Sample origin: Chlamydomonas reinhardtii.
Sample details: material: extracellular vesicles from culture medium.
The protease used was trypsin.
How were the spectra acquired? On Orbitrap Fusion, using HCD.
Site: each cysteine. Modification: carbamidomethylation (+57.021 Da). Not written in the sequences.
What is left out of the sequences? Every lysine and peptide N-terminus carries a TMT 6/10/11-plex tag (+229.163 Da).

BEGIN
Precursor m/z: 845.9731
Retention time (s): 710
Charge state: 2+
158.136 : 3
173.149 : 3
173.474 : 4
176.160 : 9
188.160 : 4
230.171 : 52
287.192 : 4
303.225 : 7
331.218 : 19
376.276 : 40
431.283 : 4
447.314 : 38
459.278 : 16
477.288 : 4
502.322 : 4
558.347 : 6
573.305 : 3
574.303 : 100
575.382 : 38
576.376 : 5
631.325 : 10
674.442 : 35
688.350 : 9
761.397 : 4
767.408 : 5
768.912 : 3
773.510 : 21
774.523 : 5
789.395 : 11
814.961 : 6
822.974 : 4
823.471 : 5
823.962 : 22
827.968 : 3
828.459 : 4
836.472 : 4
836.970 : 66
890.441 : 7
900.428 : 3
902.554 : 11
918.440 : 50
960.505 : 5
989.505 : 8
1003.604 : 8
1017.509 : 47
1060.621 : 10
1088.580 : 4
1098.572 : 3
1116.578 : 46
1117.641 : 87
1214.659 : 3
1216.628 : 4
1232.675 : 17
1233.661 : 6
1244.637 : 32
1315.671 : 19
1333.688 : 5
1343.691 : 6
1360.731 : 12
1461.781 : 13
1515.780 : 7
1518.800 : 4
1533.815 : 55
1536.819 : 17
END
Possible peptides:
- TQDGGTEVVQAK	99%
Molecular formula: C66[13C]8H125N17[15N]2O25
Monoisotopic mass: 1689.9303 Da
Mass error: +0.8 ppm
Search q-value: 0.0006
Order not shown by the fragments: none
Annotation:
376.276 → y1
447.314 → y2
674.442 → y4
773.510 → y5
902.554 → y6
1003.604 → y7
1060.621 → y8
1117.641 → y9
1232.675 → y10
1360.731 → y11
331.218 → b1
459.278 → b2
574.303 → b3
631.325 → b4
688.350 → b5
789.395 → b6
918.440 → b7
1017.509 → b8
1116.578 → b9
1244.637 → b10
1315.671 → b11
558.347 → y3-NH3
1214.659 → y10-H2O
900.428 → b7-H2O
1098.572 → b9-H2O
303.225 → a1
431.283 → a2
761.397 → a6
890.441 → a7
1088.580 → a9
836.970 → p-H2O 2+
230.171 → whole tag